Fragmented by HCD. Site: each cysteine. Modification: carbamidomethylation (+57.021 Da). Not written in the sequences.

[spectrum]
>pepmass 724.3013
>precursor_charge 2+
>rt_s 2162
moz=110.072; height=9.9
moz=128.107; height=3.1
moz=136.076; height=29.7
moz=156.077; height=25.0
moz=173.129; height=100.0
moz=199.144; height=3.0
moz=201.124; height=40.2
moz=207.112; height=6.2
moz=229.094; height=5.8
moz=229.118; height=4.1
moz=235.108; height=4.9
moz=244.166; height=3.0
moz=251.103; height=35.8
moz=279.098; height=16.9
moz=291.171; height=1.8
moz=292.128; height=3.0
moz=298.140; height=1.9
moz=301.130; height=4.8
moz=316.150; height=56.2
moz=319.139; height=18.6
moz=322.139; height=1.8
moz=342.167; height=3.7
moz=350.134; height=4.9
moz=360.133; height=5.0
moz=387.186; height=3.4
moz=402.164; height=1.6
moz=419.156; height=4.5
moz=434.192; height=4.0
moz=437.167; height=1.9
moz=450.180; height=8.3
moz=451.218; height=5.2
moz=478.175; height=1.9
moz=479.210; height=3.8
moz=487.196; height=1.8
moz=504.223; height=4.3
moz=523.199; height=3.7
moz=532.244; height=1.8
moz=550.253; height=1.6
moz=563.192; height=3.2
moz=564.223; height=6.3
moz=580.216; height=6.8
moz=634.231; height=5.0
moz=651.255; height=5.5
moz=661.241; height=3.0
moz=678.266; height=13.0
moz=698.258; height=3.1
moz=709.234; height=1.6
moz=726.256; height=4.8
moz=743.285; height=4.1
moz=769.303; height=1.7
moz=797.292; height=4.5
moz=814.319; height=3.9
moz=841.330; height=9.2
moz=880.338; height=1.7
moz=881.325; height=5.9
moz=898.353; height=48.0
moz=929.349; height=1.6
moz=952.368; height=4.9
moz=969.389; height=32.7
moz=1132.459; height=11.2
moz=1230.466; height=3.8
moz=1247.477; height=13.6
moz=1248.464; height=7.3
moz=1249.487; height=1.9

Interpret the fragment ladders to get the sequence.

With a charge of 2+, the precursor at m/z 724.3013 amounts to 1446.588 Da as a neutral molecule.

y series, read from the C-terminus, starting from water plus a proton (19.018):
y1 156.077: +137.059 = H
y2 319.139: +163.062 = Y
y3 450.180: +131.041 = M
y4 564.223: +114.043 = N
y5 678.266: +114.043 = N
y6 841.330: +163.064 = Y
y7 898.353: +57.023 = G
y8 969.389: +71.036 = A
y9 1132.459: +163.070 = Y
y10 1247.477: +115.018 = D
MH+ minus the last y ion: 200.12 = a gap, perhaps L/I + S, or T + V

Here is the b series, read from the N-terminus and starting from a proton (1.007):
b2 201.124: +200.117 = a gap, perhaps L/I + S, or T + V
b3 316.150: +115.026 = D
b4 479.210: +163.060 = Y
b5 550.253: +71.043 = A

Partial sequence: [200.117]DYAGYNNMYH.

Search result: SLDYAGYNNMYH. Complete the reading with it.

200.117: SL, 200.116 by calculation
The peptide's calculated mass is 1446.587 Da.

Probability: 0.99
Ions assigned: 110.072: H immonium, 136.076: Y immonium, 156.077: y1+, 173.129: a2+, 201.124: b2+, 207.112: YA-CO internal, 229.094: NN internal, 229.118: LD internal, 235.108: YA internal, 251.103: DY-CO internal, 279.098: DY internal, 292.128: YAG internal, 298.140: b3-H2O+, 301.130: y2-H2O+, 316.150: b3+, 319.139: y2+, 350.134: DYA internal, 360.133: NNM internal, 450.180: y3+, 451.218: a4+, 479.210: b4+, 523.199: YNNM internal, 532.244: b5-H2O+, 550.253: b5+, 564.223: y4+, 661.241: y5-NH3+, 678.266: y5+, 841.330: y6+, 881.325: y7-NH3+, 898.353: y7+, 952.368: y8-NH3+, 969.389: y8+, 1132.459: y9+, 1247.477: y10+